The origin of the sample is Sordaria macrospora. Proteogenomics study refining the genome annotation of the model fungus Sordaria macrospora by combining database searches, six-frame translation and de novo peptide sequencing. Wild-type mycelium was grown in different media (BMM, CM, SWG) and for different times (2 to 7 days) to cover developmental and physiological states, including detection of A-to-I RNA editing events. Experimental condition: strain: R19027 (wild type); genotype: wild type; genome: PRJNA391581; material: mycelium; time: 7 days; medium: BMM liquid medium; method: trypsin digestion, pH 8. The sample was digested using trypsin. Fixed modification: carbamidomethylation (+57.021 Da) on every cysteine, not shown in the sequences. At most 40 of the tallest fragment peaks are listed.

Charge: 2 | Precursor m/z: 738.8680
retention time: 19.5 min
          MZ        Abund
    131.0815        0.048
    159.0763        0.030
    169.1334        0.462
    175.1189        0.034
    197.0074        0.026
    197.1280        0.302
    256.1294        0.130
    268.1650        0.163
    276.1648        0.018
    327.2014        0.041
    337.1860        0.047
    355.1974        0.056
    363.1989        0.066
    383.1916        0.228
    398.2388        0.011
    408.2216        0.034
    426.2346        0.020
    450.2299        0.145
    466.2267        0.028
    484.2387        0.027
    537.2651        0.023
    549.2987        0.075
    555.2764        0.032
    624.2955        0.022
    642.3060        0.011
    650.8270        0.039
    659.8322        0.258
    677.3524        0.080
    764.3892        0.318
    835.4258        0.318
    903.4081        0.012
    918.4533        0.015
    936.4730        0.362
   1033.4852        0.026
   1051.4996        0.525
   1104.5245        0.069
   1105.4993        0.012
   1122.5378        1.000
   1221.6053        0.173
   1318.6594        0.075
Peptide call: SAPVADTASQVSSTR (confident, 99%)
Share of listed intensity explained: 98% | Bond coverage: 13 of 14 | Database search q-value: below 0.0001 | Observed mass: 1475.721 Da
Marked peaks:
1122.5378	y11
1051.4996	y10
169.1334	int. PV-CO
936.4730	y9
764.3892	y7
835.4258	y8
197.1280	int. PV
659.8322	y13^2
383.1916	int. PVAD
1221.6053	y12
268.1650	int. APV
450.2299	y4
256.1294	b3
677.3524	y6
549.2987	y5
1318.6594	y13
1104.5245	y11-H2O
363.1989	y3
355.1974	b4
131.0815	a2
337.1860	b4-H2O
327.2014	a4
650.8270	y13-H2O^2
408.2216	b5-H2O
175.1189	y1
555.2764	int. PVADTA
159.0763	b2
484.2387	int. PVADT
1033.4852	y10-H2O
624.2955	b7-H2O
426.2346	b5
276.1648	y2
642.3060	b7
398.2388	a5